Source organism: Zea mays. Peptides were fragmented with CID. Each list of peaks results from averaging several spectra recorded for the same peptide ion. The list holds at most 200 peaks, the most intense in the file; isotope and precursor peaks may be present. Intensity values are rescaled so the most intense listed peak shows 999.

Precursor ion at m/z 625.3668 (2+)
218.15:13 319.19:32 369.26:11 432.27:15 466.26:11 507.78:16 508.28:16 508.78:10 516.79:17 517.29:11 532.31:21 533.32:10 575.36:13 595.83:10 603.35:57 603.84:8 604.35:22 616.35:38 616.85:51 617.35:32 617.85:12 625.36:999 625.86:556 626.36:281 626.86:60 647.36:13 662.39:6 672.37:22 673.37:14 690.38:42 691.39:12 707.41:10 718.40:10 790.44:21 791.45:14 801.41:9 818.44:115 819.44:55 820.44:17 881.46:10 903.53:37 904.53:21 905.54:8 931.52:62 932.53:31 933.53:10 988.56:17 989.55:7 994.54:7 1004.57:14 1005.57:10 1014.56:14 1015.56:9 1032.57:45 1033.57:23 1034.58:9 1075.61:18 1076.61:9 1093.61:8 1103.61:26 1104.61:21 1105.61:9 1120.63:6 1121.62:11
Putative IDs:
  RVIYASQLTAK (0.99)
Bond coverage: 10 of 10
Identified fragments:
- 218.15: y2
- 319.19: y3
- 432.27: y4
- 647.36: y6
- 718.40: y7
- 881.46: y8
- 994.54: y9
- 1093.61: y10
- 369.26: b3
- 532.31: b4
- 603.35: b5
- 690.38: b6
- 818.44: b7
- 931.52: b8
- 466.26: b8++
- 1032.57: b9
- 516.79: b9++
- 1103.61: b10
- 1075.61: y10-H2O
- 672.37: b6-H2O
- 801.41: b7-NH3
- 1014.56: b9-H2O
- 507.78: b9-H2O++
- 575.36: a5
- 662.39: a6
- 790.44: a7
- 903.53: a8
- 1004.57: a9
- 616.35: p-H2O++
- 616.85: p-NH3++
- 625.36: p++
- 508.28: b9-H2O++ isotope
- 508.78: b9-H2O++ 2nd isotope
- 517.29: b9++ isotope
- 533.32: b4 isotope
- 604.35: b5 isotope
- 617.35: p-NH3++ isotope
- 617.85: p-NH3++ 2nd isotope
- 625.86: p++ isotope
- 626.36: p++ 2nd isotope
- 626.86: p++ 3rd isotope
- 673.37: b6-H2O isotope
- 691.39: b6 isotope
- 791.45: a7 isotope
- 819.44: b7 isotope
- 820.44: b7 2nd isotope
- 904.53: a8 isotope
- 905.54: a8 2nd isotope
- 932.53: b8 isotope
- 933.53: b8 2nd isotope
- 1005.57: a9 isotope
- 1015.56: b9-H2O isotope
- 1033.57: b9 isotope
- 1034.58: b9 2nd isotope
- 1076.61: y10-H2O isotope
- 1104.61: b10 isotope
- 1105.61: b10 2nd isotope